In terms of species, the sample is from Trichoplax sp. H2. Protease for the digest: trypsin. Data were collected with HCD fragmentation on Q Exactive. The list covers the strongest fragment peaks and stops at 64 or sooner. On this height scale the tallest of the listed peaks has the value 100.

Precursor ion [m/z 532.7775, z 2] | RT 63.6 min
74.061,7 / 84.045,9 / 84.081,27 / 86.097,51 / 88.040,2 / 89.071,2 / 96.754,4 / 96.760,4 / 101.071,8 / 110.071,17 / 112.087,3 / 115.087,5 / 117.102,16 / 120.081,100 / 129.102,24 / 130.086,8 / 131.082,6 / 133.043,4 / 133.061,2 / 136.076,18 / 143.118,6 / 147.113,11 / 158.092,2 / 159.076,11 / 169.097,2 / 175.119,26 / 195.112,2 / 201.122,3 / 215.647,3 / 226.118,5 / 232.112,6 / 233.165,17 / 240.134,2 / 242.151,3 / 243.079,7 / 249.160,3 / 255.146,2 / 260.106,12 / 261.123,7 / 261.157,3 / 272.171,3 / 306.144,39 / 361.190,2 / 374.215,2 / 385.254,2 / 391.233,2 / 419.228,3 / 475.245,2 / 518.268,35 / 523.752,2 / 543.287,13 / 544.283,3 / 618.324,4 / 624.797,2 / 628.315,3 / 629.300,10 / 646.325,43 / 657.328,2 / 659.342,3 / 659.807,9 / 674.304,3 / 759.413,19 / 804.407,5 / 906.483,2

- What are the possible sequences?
  TGFIQGSQAR - firm, 99%

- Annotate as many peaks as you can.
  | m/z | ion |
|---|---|
| 120.081 | imm. F |
| 86.097 | imm. L/I |
| 646.325 | y6 |
| 306.144 | b3 |
| 518.268 | y5 |
| 175.119 | y1 |
| 759.413 | y7 |
| 233.165 | internal-FI-CO |
| 159.076 | b2 |
| 629.300 | y6-NH3 |
| 84.045 | imm. Q-NH3 |
| 101.071 | imm. Q |
| 74.061 | a1 |
| 131.082 | a2 |
| 628.315 | y6-H2O |
| 419.228 | b4 |
| 261.157 | internal-FI |
| 242.151 | internal-IQ |
| 112.087 | imm. R-NH3 |
| 158.092 | y1-NH3 |
| 391.233 | a4 |
| 374.215 | y3 |
| 906.483 | y8 |

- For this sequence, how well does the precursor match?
  By calculation the m/z is 532.7778, which means an error of -0.6 ppm.

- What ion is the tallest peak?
  Peak m/z 120.081 -> imm. F: the immonium ion of phenylalanine.